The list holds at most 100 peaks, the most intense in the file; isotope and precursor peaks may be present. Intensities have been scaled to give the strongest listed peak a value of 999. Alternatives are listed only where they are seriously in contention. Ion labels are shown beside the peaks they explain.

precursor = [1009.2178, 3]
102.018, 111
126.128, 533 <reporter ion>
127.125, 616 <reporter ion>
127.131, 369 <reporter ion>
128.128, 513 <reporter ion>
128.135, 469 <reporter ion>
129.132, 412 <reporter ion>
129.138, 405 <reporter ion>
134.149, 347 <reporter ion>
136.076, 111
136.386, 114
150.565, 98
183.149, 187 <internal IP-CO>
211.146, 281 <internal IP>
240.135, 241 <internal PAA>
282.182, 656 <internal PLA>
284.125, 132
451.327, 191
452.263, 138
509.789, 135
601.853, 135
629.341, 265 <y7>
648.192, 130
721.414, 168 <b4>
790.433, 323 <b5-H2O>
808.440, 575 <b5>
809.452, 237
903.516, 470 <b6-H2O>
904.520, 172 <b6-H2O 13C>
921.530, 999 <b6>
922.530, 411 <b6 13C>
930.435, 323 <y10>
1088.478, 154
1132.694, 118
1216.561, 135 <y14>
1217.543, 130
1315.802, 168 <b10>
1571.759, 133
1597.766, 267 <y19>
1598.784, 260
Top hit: [TMTpro]-SSLESIPLALLPAAAAGASAGEDTAGAGPR - 90%
Formula: C124[13C]7H218N34[15N]2O45; Matched intensity: 80%; Backbone bonds with an ion: 8 of 29; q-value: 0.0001; Protein match: Exocyst complex component 8 (Exoc8, Q6PGF7); Position in protein: 92-121; Protein's organism: Mus musculus; Residues whose order the peaks leave open: S1-E4, P7-L10, P12-A16, G17-A20, G21-D23, T24-R30

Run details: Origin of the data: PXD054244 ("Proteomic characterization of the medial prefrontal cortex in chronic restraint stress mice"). Sample species: Mus musculus. Digested with trypsin. Measurements were performed with Orbitrap Fusion Lumos as the instrument.